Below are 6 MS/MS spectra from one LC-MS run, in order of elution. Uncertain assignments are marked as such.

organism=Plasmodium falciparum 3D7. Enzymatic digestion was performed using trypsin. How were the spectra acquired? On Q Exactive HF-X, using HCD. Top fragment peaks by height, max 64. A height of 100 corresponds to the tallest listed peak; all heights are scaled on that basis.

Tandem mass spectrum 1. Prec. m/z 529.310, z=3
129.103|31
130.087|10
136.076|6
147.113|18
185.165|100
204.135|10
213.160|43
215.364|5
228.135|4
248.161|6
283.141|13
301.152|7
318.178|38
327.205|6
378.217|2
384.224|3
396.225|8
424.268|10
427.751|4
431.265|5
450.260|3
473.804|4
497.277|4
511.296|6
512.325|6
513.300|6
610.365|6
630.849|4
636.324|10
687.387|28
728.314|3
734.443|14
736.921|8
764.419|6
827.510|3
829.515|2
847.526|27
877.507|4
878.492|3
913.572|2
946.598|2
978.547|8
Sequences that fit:
1. LVIN[Ammonia-loss]GKTLKGETTTK: 0.70
Ion assignments:
129.103|31 [y1-H2O]
130.087|10 [y1-NH3]
136.076|6 [?]
147.113|18 [y1]
185.165|100 [a2]
204.135|10 [?]
213.160|43 [b2]
215.364|5 [?]
228.135|4 [?]
248.161|6 [y2]
283.141|13 [int N[Ammonia-loss]GK]
301.152|7 [?]
318.178|38 [?]
327.205|6 [?]
378.217|2 [?]
384.224|3 [?]
396.225|8 [int IN[Ammonia-loss]GK]
424.268|10 [?]
427.751|4 [?]
431.265|5 [?]
450.260|3 [y4]
473.804|4 [?]
497.277|4 [?]
511.296|6 [?]
512.325|6 [?]
513.300|6 [?]
610.365|6 [b12-H2O++]
630.849|4 [y12++]
636.324|10 [y6]
687.387|28 [y13++]
728.314|3 [?]
734.443|14 [?]
736.921|8 [y14++]
764.419|6 [y7]
827.510|3 [?]
829.515|2 [?]
847.526|27 [?]
877.507|4 [y8]
878.492|3 [?]
913.572|2 [?]
946.598|2 [?]
978.547|8 [y9]

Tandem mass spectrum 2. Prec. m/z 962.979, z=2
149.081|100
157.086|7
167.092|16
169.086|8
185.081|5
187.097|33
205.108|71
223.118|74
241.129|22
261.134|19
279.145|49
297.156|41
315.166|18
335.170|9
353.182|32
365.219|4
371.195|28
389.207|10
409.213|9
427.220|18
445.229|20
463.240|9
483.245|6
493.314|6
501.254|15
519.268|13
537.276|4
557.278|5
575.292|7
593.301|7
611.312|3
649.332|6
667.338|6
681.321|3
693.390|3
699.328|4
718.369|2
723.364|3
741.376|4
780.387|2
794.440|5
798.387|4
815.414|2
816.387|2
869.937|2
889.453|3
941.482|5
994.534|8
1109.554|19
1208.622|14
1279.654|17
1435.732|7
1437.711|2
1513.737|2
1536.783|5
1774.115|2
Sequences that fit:
1. GETTTK[Formyl]AVDAETAEKAFK: 0.40
Ion assignments:
149.081|100 [?]
157.086|7 [?]
167.092|16 [?]
169.086|8 [?]
185.081|5 [?]
187.097|33 [?]
205.108|71 [?]
223.118|74 [?]
241.129|22 [?]
261.134|19 [?]
279.145|49 [?]
297.156|41 [?]
315.166|18 [?]
335.170|9 [?]
353.182|32 [?]
365.219|4 [y3]
371.195|28 [?]
389.207|10 [?]
409.213|9 [?]
427.220|18 [?]
445.229|20 [?]
463.240|9 [?]
483.245|6 [?]
493.314|6 [y4]
501.254|15 [?]
519.268|13 [?]
537.276|4 [?]
557.278|5 [?]
575.292|7 [?]
593.301|7 [?]
611.312|3 [?]
649.332|6 [?]
667.338|6 [?]
681.321|3 [?]
693.390|3 [y6]
699.328|4 [b7-H2O]
718.369|2 [y13++]
723.364|3 [?]
741.376|4 [?]
780.387|2 [?]
794.440|5 [y7]
798.387|4 [b8-H2O]
815.414|2 [?]
816.387|2 [b16++]
869.937|2 [y16++]
889.453|3 [?]
941.482|5 [?]
994.534|8 [y9]
1109.554|19 [y10]
1208.622|14 [y11]
1279.654|17 [y12]
1435.732|7 [y13]
1437.711|2 [?]
1513.737|2 [?]
1536.783|5 [y14]
1774.115|2 [?]

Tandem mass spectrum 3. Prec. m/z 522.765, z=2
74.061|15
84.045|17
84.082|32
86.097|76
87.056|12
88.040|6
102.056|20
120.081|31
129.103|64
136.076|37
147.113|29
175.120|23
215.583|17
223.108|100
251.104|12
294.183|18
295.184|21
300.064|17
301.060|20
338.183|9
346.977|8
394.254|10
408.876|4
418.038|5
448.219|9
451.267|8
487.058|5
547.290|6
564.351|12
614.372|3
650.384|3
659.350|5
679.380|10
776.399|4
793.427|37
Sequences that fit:
1. SYNDLIYR as its M+1 isotope: 0.99
Ion assignments:
74.061|15 [?]
84.045|17 [?]
84.082|32 [?]
86.097|76 [imm. L/I]
87.056|12 [imm. N]
88.040|6 [imm. D]
102.056|20 [?]
120.081|31 [?]
129.103|64 [?]
136.076|37 [imm. Y]
147.113|29 [?]
175.120|23 [y1]
215.583|17 [?]
223.108|100 [a2]
251.104|12 [b2]
294.183|18 [?]
295.184|21 [?]
300.064|17 [?]
301.060|20 [?]
338.183|9 [y2]
346.977|8 [?]
394.254|10 [?]
408.876|4 [?]
418.038|5 [?]
448.219|9 [?]
451.267|8 [y3]
487.058|5 [?]
547.290|6 [?]
564.351|12 [y4]
614.372|3 [?]
650.384|3 [?]
659.350|5 [?]
679.380|10 [y5]
776.399|4 [y6-NH3]
793.427|37 [y6]

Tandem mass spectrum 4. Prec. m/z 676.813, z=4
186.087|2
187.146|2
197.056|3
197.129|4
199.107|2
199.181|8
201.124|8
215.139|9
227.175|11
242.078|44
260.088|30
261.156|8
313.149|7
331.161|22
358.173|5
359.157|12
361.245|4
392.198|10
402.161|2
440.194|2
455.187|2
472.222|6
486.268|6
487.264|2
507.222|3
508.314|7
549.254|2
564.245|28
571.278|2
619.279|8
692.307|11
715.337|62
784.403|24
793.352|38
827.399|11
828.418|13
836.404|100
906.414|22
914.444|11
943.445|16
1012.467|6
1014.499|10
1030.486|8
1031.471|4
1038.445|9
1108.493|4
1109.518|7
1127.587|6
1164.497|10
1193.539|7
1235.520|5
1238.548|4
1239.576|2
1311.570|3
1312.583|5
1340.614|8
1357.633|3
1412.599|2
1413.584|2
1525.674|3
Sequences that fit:
1. TRLDNDLDSYFKNNDVTQGDMNK as its M+1 isotope: 0.99
Ion assignments:
186.087|2 [?]
187.146|2 [?]
197.056|3 [?]
197.129|4 [?]
199.107|2 [?]
199.181|8 [?]
201.124|8 [?]
215.139|9 [?]
227.175|11 [?]
242.078|44 [?]
260.088|30 [?]
261.156|8 [y2]
313.149|7 [?]
331.161|22 [?]
358.173|5 [b6++]
359.157|12 [?]
361.245|4 [?]
392.198|10 [y3]
402.161|2 [int TQGD]
440.194|2 [?]
455.187|2 [?]
472.222|6 [b8++]
486.268|6 [b4]
487.264|2 [?]
507.222|3 [y4]
508.314|7 [?]
549.254|2 [?]
564.245|28 [y5]
571.278|2 [?]
619.279|8 [?]
692.307|11 [y6]
715.337|62 [b6]
784.403|24 [?]
793.352|38 [y7]
827.399|11 [?]
828.418|13 [b7]
836.404|100 [?]
906.414|22 [b15++]
914.444|11 [?]
943.445|16 [b8]
1012.467|6 [b9-H2O]
1014.499|10 [?]
1030.486|8 [b9]
1031.471|4 [?]
1038.445|9 [?]
1108.493|4 [?]
1109.518|7 [?]
1127.587|6 [?]
1164.497|10 [?]
1193.539|7 [b10]
1235.520|5 [y11]
1238.548|4 [?]
1239.576|2 [?]
1311.570|3 [?]
1312.583|5 [?]
1340.614|8 [b11]
1357.633|3 [?]
1412.599|2 [?]
1413.584|2 [?]
1525.674|3 [?]

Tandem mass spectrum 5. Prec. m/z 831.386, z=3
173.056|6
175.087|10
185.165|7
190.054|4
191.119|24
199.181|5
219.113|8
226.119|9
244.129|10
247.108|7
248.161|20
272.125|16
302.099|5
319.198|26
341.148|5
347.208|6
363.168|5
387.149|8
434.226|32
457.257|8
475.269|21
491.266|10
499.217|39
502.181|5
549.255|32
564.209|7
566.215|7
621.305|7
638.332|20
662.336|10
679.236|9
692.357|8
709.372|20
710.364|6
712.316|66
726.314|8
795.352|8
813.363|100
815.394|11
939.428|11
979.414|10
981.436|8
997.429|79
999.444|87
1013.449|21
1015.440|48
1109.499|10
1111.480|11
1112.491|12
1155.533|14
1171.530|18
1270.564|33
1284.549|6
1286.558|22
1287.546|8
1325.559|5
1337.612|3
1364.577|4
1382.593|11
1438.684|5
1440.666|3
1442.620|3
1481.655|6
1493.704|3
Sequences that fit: not identified

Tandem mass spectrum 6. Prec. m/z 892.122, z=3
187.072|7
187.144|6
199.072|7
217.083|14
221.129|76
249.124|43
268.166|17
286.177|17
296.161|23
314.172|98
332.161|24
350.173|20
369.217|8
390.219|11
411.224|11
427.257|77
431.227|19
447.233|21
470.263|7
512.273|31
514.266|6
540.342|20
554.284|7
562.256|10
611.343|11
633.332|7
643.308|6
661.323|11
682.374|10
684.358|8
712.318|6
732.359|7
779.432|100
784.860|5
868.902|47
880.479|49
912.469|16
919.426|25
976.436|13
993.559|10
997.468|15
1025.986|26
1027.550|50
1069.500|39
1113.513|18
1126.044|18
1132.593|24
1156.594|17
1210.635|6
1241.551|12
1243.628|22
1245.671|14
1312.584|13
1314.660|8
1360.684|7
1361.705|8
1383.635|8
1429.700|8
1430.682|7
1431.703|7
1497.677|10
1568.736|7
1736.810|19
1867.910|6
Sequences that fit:
1. TFTVTEKPEVIDASEFTPAVTTYK: 0.75
Ion assignments:
187.072|7 [int DA]
187.144|6 [?]
199.072|7 [int SE-H2O]
217.083|14 [int SE]
221.129|76 [a2]
249.124|43 [b2]
268.166|17 [int PAV]
286.177|17 [?]
296.161|23 [?]
314.172|98 [?]
332.161|24 [b3-H2O]
350.173|20 [b3]
369.217|8 [?]
390.219|11 [y7++]
411.224|11 [y3]
427.257|77 [?]
431.227|19 [b4-H2O]
447.233|21 [?]
470.263|7 [int PAVTT]
512.273|31 [y4]
514.266|6 [?]
540.342|20 [?]
554.284|7 [int PEVID]
562.256|10 [?]
611.343|11 [y5]
633.332|7 [?]
643.308|6 [?]
661.323|11 [b6-H2O]
682.374|10 [y6]
684.358|8 [?]
712.318|6 [?]
732.359|7 [?]
779.432|100 [y7]
784.860|5 [?]
868.902|47 [?]
880.479|49 [y8]
912.469|16 [?]
919.426|25 [?]
976.436|13 [?]
993.559|10 [?]
997.468|15 [?]
1025.986|26 [?]
1027.550|50 [y9]
1069.500|39 [?]
1113.513|18 [?]
1126.044|18 [?]
1132.593|24 [b10]
1156.594|17 [y10]
1210.635|6 [?]
1241.551|12 [?]
1243.628|22 [y11]
1245.671|14 [b11]
1312.584|13 [?]
1314.660|8 [y12]
1360.684|7 [b12]
1361.705|8 [?]
1383.635|8 [?]
1429.700|8 [y13]
1430.682|7 [?]
1431.703|7 [?]
1497.677|10 [?]
1568.736|7 [?]
1736.810|19 [?]
1867.910|6 [y17]